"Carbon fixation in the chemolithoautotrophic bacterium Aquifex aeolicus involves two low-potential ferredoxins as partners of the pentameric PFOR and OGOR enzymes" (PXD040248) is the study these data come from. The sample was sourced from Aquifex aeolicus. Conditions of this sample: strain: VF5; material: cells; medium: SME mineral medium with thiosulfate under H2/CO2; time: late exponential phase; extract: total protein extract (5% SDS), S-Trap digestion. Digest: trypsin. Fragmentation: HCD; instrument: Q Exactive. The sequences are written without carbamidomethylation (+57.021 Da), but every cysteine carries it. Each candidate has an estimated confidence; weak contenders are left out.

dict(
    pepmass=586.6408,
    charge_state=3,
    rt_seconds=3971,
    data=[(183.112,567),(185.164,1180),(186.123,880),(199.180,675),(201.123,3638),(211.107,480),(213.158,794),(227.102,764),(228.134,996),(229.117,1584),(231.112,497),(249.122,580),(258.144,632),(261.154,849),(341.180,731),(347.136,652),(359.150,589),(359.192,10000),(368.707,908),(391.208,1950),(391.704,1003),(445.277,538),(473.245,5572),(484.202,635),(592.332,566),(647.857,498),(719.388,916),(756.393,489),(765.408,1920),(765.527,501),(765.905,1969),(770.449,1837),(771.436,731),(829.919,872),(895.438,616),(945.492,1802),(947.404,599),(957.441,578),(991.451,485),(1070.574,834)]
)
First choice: VESMQIDGKPVEVAQK
ID confidence: probable
Chemical formula: C75H128N20O26S; Precursor mass error: -1.3 ppm; Bond coverage: 6 of 15; Protein: Collagenase (col, O67129); Residues: 360-375; Organism: Aquifex aeolicus; Stretches of unproven order: S3-Q5, D7-K9, P10-E12, V13-K16
Matched peaks: a2 = 201.123, y14++ isotope = 765.905, y14++ = 765.408, y7 = 770.449, b2 = 229.117, y15++ = 829.919, y10 = 1070.574, int. SMQ = 347.136, y2-NH3 = 258.144, y11++ = 592.332, y4 = 445.277, y12-NH3++ = 647.857, y14-H2O++ = 756.393, b2-H2O = 211.107